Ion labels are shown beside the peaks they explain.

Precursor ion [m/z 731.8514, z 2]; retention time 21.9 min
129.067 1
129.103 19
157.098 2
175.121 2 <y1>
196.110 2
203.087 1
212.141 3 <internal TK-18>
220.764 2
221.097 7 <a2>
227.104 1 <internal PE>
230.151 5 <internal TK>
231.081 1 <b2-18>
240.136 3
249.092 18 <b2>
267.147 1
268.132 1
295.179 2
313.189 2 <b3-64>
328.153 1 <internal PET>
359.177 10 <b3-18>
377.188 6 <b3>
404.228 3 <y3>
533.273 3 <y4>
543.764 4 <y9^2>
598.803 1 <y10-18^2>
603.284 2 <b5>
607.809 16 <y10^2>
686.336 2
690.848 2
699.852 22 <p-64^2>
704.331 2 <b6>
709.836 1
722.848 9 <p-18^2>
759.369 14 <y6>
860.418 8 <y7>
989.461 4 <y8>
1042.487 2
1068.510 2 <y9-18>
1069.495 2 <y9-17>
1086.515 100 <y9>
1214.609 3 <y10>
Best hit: M[Oxidation]TKPETPEETQR
Certainty: very strong
Precursor mass error: +7.7 ppm
Backbone bonds with an ion: 8 of 11
Organism: Homo sapiens
Observed mass: 1461.688 Da
Order not fixed by the main ion series: M1-T2, P7-E8, T10-Q11

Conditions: Organism: Homo sapiens. Digestion protease: trypsin. The spectra were recorded with HCD fragmentation.